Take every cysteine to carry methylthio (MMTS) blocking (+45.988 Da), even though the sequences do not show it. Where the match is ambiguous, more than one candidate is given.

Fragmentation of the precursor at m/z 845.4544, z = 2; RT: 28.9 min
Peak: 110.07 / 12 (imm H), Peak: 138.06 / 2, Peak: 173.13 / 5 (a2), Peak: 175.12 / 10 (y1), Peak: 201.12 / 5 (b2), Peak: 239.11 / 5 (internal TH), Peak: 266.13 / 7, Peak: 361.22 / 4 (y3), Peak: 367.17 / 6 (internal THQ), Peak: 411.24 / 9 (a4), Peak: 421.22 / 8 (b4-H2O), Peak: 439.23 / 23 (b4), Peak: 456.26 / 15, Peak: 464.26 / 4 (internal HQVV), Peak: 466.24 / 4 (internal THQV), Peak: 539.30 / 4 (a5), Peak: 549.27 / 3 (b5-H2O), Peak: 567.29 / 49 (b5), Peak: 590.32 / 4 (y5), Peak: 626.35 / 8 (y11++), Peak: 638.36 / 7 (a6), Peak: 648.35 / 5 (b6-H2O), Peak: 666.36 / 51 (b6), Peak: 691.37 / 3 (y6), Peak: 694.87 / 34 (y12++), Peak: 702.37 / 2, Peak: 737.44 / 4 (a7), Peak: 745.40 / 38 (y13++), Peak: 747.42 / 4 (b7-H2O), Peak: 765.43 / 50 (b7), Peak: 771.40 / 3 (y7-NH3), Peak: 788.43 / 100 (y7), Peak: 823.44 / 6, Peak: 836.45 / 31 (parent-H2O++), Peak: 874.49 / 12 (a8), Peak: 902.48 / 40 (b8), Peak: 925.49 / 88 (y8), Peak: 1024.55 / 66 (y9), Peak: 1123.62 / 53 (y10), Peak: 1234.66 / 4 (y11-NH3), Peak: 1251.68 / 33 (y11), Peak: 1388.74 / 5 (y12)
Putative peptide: SITHQVVHPTTQSVR
Certainty: near certain
Other possibilities: none
Modifications: none
Calculated monoisotopic mass: 1688.8958 Da
Explained intensity: 96%
Cleavages seen: 11 of 14
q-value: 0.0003

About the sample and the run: The sample originates from Paramecium triaurelia. Proteins were cut into peptides with trypsin. Data acquired on LTQ Orbitrap Elite.